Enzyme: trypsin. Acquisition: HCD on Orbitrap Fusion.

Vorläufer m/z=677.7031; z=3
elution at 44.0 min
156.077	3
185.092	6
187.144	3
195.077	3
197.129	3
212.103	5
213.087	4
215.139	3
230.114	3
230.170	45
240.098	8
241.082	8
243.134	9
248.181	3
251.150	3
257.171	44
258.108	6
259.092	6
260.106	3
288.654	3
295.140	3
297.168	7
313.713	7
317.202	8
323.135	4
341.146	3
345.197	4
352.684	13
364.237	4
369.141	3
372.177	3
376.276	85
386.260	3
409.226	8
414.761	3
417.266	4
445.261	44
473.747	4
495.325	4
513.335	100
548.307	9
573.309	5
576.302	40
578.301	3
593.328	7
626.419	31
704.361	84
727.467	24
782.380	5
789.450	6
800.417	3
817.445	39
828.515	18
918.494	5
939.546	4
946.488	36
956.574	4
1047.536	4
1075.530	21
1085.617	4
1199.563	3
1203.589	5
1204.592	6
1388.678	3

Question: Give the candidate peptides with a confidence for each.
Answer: [TMT6plex]-SQMQLEEQTTLHK[TMT6plex], 99%

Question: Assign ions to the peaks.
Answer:
- 187.144: TL-28 internal
- 197.129: TL-18 internal
- 212.103: QT-18 internal
- 215.139: TL internal
- 230.114: QT internal
- 230.170: tag ion
- 240.098: EQ-18 internal
- 241.082: EE-18 internal
- 243.134: LE internal
- 251.150: LH internal
- 257.171: y2^2
- 258.108: EQ internal
- 259.092: EE internal
- 260.106: QM internal
- 313.713: y3^2
- 317.202: b1
- 364.237: y4^2
- 372.177: LEE internal
- 376.276: y1
- 414.761: y5^2
- 417.266: a2
- 445.261: b2
- 495.325: y2-18
- 513.335: y2
- 548.307: a3
- 576.302: b3
- 626.419: y3
- 704.361: b4
- 727.467: y4
- 789.450: a5
- 800.417: b5-17
- 817.445: b5
- 828.515: y5
- 918.494: a6
- 939.546: y6-17
- 946.488: b6
- 956.574: y6
- 1047.536: a7
- 1075.530: b7
- 1085.617: y7
- 1203.589: b8
- 1204.592: b8 M+1

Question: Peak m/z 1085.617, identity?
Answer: Peak m/z 1085.617 -> y7: the last 7 residues (EQTTLHK), charge 1+.